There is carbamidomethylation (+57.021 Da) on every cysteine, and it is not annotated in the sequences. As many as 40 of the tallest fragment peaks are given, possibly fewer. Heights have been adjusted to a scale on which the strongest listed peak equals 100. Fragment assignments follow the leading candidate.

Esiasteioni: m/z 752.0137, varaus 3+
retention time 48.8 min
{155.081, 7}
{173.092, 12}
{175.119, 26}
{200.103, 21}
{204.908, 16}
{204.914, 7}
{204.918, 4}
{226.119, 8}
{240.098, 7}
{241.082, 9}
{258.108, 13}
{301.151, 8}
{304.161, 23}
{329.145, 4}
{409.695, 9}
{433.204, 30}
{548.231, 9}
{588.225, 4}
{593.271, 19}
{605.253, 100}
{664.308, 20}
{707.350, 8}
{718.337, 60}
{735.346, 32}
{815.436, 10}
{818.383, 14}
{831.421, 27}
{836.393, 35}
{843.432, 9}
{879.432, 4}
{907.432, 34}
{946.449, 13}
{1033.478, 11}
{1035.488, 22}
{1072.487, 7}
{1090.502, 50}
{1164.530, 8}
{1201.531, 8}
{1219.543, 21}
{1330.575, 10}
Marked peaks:
mz,ion
155.081,int AT-H2O
173.092,int AT
175.119,y1
200.103,int AQ
240.098,int QE-H2O
258.108,int QE
301.151,int TAQ
304.161,y2
329.145,int AQE
409.695,b8-H2O 2+
433.204,y3
548.231,y4
588.225,y5-NH3
593.271,b5
605.253,y5
664.308,b6
707.350,a7
718.337,y6
735.346,b7
818.383,b8-H2O
831.421,y7
836.393,b8
843.432,b9-CH4SO
879.432,a9
907.432,b9
946.449,y8
1033.478,y9
1035.488,b10
1072.487,y10-H2O
1090.502,y10
1164.530,b11
1201.531,y11-H2O
1219.543,y11
1330.575,y12-NH3
Peptide: RTSTM[+15.9949]AATAQEGSDLLGDEER, very high, 99%
Modifications: oxidation on M5
Molecular formula: C88H148N28O39S
Theoretical neutral mass: 2253.0179 Da
Bonds covered: 16 of 20
Neutral mass: 2253.019 Da

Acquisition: Proteolysis was carried out with trypsin. Spectra from Q Exactive.